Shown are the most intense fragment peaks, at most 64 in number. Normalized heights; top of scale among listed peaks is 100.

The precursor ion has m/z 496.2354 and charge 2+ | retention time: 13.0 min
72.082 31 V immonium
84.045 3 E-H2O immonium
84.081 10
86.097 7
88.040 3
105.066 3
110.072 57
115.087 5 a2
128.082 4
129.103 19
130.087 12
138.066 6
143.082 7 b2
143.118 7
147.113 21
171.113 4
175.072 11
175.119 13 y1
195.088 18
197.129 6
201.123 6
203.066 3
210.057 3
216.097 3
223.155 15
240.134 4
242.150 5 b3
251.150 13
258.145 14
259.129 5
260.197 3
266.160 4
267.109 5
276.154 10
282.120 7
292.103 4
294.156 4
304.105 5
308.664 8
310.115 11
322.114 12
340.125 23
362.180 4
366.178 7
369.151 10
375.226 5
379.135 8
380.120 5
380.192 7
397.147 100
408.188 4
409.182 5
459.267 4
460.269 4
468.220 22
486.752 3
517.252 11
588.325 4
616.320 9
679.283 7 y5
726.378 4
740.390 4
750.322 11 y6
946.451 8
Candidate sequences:
* AAVATENC[Carbamidomethyl]R 0.90
Calculated monoisotopic mass: 990.4553 Da
Precursor error: +1.0 ppm
Matched intensity: 12%
Bonds covered: 4 of 8
Protein: TraB domain-containing protein (CELE_F38A5.2, H2KZA2)
Species: Caenorhabditis elegans
Order taken from the database: T5-C8

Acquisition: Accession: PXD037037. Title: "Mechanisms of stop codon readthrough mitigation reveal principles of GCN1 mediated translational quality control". Species listed for the study: Caenorhabditis elegans and Homo sapiens. Proteolysis: trypsin. These are HCD spectra acquired on Q Exactive HF.